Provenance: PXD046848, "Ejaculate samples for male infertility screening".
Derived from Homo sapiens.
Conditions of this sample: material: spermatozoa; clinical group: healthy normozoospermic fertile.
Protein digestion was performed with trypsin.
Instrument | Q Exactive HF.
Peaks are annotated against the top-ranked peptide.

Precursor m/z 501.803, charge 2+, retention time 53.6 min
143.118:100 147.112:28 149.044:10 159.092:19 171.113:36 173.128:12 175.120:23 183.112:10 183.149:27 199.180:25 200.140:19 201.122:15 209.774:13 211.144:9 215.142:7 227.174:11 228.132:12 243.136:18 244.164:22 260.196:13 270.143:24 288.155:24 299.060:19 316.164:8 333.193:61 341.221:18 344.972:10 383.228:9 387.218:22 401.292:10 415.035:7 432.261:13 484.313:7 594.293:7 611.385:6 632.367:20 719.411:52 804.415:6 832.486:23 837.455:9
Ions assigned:
a2+ 143.118
y1+ 147.112
immonium W 159.092
b2+ 171.113
internal-IS-CO 173.128
internal-IS-H2O 183.112
internal-LI-CO 199.180
internal-IS 201.122
internal-LI 227.174
internal-ISS-H2O 270.143
internal-ISS 288.155
y2-NH3+ 316.164
y2+ 333.193
y3+ 432.261
y6+ 719.411
y7+ 832.486
Proposed sequence: GLISSLVWK
Estimated probability: 99%
Molecular formula: C48H79N11O12
Explained intensity: 59%
Bond coverage: 5 of 8
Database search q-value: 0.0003
Protein: Radial spoke head 14 homolog (RSPH14, Q9UHP6)
Protein positions: 149-157